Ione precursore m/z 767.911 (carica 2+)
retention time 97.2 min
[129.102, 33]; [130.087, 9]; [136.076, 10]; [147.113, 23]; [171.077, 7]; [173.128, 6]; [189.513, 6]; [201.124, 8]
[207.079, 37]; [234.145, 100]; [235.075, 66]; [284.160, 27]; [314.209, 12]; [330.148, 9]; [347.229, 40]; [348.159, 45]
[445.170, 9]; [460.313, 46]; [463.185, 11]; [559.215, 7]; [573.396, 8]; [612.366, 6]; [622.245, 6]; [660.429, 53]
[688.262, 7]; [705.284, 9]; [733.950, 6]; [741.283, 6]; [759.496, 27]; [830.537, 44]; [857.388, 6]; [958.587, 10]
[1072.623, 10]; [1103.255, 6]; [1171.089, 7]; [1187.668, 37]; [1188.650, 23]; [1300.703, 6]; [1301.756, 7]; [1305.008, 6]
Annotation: y1 = 147.113, y2 = 234.145, y3 = 347.229, y4 = 460.313, y5 = 573.396, y6 = 660.429, y7 = 759.496, y8 = 830.537, y9 = 958.587, y11 = 1187.668, b2 = 235.075, b3 = 348.159, b4 = 463.185, b6 = 705.284, y1-18 = 129.102, y1-17 = 130.087, b2-64 = 171.077, b3-64 = 284.160, b3-18 = 330.148, b4-18 = 445.170, b5-18 = 559.215, b6-17 = 688.262, b8-18 = 857.388, a2 = 207.079, internal SL-28 = 173.128, internal SL = 201.124, internal SIL = 314.209
Best match: M(+15.99)SLDNQAVSILISK - 99%
Calculated monoisotopic mass: 1533.8072 Da
Backbone bonds with an ion: 12 of 13

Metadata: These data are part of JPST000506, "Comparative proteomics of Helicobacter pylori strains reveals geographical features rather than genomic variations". The sample: organism: Helicobacter pylori. Peptides were generated by digestion with trypsin.